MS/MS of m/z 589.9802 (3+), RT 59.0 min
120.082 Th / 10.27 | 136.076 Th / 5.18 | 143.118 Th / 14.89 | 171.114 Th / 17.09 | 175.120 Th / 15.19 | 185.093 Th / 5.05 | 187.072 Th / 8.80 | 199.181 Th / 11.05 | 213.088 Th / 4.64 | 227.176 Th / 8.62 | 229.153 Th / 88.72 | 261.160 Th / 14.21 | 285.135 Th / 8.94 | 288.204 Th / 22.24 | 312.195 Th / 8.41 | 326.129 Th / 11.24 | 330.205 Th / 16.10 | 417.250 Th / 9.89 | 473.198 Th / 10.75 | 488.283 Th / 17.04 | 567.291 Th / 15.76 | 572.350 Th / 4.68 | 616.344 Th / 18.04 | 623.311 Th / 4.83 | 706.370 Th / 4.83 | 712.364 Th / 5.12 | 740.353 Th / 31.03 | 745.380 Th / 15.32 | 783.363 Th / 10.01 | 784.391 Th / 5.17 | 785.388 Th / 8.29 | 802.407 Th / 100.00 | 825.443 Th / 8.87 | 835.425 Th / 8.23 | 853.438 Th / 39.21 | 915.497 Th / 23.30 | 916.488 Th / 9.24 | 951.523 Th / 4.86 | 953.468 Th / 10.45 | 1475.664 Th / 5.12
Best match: MGHFPVALIGEQAELR
Probability: 99%
Mods: none; Chemical formula: C79H126N22O22S; Calculated mass: 1766.9138 Da; Error: +2.8 ppm; Matched intensity: 67%; Source protein: NADH-quinone oxidoreductase (nuoG, Q57DU5); Position in protein: 401-416; Neutral mass: 1766.919 Da
Ion assignments: 802.41 (y7); 853.44 (b8); 740.35 (b7); 915.50 (y8); 288.20 (y2); 616.34 (y5); 171.11 (VA internal); 488.28 (y4); 745.38 (y6); 175.12 (y1); 143.12 (VA-CO internal); 326.13 (b3); 199.18 (LI-CO internal); 473.20 (b4); 120.08 (F immonium); 417.25 (y3); 285.14 (HF internal); 825.44 (a8); 187.07 (GE internal); 227.18 (LI internal); 785.39 (y7-NH3); 835.43 (b8-H2O); 784.39 (y7-H2O); 712.36 (a7)

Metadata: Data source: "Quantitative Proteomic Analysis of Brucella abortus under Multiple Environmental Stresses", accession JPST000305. The sample is from Brucella abortus. The sample: strain: 104-M; material: cells. The protein sample was treated with trypsin for digestion. Source instrument: Q Exactive.